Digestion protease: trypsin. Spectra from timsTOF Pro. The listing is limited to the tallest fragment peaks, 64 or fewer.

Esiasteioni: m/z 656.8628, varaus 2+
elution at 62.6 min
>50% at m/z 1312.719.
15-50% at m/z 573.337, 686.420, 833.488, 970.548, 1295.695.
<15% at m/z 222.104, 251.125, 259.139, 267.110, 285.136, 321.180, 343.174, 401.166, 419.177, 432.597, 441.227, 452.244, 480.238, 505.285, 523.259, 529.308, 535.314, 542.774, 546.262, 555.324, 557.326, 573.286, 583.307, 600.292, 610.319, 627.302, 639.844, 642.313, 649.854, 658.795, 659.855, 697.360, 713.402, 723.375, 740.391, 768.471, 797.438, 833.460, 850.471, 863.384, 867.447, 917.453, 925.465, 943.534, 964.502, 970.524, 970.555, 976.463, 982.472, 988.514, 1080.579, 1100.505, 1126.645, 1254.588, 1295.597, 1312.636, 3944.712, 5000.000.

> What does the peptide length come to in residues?
It has 11 residues.

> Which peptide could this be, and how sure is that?
WGVHFLPSLTR [secure]

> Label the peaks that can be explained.
573.337 (y5+), 686.420 (y6+), 833.488 (y7+), 970.548 (y8+), 535.314 (y9++), 1126.645 (y10+), 343.174 (b3+), 480.238 (b4+), 627.302 (b5+), 740.391 (b6+), 259.139 (y2-NH3+), 555.324 (y5-H2O+), 452.244 (a4+), 1312.719 (precursor+), 441.227 (int(GVHF))

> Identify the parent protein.
VWFA domain-containing protein (EDS130_LOCUS24032, A0A814UL83, Adineta ricciae), residues 721 to 731; number of other genes with the same peptide: 9.